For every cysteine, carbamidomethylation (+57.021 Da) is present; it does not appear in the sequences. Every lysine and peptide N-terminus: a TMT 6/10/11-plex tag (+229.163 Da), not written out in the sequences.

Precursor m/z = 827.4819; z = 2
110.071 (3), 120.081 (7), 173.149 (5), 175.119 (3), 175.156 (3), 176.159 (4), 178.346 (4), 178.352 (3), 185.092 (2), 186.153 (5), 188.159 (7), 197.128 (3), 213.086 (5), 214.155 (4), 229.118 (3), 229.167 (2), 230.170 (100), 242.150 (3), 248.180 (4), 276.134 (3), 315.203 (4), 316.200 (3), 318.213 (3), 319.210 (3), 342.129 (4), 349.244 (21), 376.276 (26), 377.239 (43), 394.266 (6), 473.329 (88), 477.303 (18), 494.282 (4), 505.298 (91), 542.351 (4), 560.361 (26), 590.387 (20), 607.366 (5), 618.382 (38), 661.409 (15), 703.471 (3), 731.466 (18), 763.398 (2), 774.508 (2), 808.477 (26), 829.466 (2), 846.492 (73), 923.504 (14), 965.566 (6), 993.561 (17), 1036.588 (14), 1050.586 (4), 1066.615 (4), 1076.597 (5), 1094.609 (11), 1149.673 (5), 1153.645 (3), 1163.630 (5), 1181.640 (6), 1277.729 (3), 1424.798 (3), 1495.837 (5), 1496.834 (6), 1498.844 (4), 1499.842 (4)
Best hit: FQILDFTSPK [99%]
Modifications: only the fixed ones | Calculated mass: 1652.9543 Da | Matched intensity: 86% | Cleavages seen: 9 of 9 | Protein's organism: Homo sapiens | Residues the ladder does not order: none
Assignments:
* 230.17 = intact tag
* 505.30 = b2
* 473.33 = y2
* 846.49 = b5
* 377.24 = b1
* 618.38 = b3
* 376.28 = y1
* 808.48 = y5
* 560.36 = y3
* 349.24 = a1
* 590.39 = a3
* 731.47 = b4
* 477.30 = a2
* 993.56 = b6
* 661.41 = y4
* 923.50 = y6
* 1036.59 = y7
* 1094.61 = b7
* 120.08 = imm. F
* 1181.64 = b8
* 965.57 = a6
* 1163.63 = b8-18
* 1149.67 = y8
* 1076.60 = b7-18
* 214.16 = internal-QI-28
* 1066.62 = a7
* 542.35 = y3-18
* 703.47 = a4
* 229.12 = internal-LD
* 242.15 = internal-QI
* 1153.65 = a8
* 1277.73 = y9
* 185.09 = internal-SP
* 829.47 = b5-17

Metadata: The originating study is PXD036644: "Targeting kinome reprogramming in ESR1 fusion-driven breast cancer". The study covers Homo sapiens and Mus musculus. Experimental condition: material: patient-derived xenograft tumor; clinical group: ER-positive breast cancer; fraction: 05. Digestion: trypsin. For these measurements the instrument was LTQ Orbitrap and fragmentation was done by HCD.